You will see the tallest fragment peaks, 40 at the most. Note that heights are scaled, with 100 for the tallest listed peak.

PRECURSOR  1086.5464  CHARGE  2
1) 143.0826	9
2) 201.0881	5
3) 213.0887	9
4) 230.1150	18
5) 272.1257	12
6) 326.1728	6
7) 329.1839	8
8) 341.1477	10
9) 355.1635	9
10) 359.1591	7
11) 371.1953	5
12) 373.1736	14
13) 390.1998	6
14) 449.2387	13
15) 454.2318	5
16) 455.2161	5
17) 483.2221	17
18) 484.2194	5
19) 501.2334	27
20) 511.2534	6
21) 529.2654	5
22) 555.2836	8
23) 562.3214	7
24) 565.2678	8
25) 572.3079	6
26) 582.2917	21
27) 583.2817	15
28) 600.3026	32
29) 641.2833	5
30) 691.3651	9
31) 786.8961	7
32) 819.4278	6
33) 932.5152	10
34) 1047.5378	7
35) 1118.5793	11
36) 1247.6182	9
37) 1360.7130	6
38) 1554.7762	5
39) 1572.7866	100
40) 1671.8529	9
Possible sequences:
#1 AAETQVPDLEADLQELSQSK - confident, 99%
Calculated monoisotopic mass: 2171.0594 Da; Precursor mass error: +8.7 ppm; Share of listed intensity explained: 91%; Bonds covered: 14 of 19; From protein: X antigen family member 3 (XAGE3, Q8WTP9); Residues: 58-77; Order not shown by the fragments: P7-D8, S17-K20
Fragment annotation:
- y4, 449.2387
- y5, 562.3214
- y6, 691.3651
- y7, 819.4278
- y8, 932.5152
- y9, 1047.5378
- y10, 1118.5793
- y11, 1247.6182
- y12, 1360.7130
- y14, 1572.7866
- y14 2+, 786.8961
- y15, 1671.8529
- b2, 143.0826
- b3, 272.1257
- b4, 373.1736
- b5, 501.2334
- b6, 600.3026
- y14-H2O, 1554.7762
- b4-H2O, 355.1635
- b5-H2O, 483.2221
- b6-H2O, 582.2917
- b6-NH3, 583.2817
- a6, 572.3079
- internal AE, 201.0881
- internal PD, 213.0887
- internal TQ, 230.1150
- internal PDL, 326.1728
- internal TQV, 329.1839
- internal ETQ-H2O, 341.1477
- internal ETQ, 359.1591
- internal LQE, 371.1953
- internal PDLE, 455.2161
- internal PDLEAD, 641.2833

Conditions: Derived from Homo sapiens. The fragments were produced by HCD.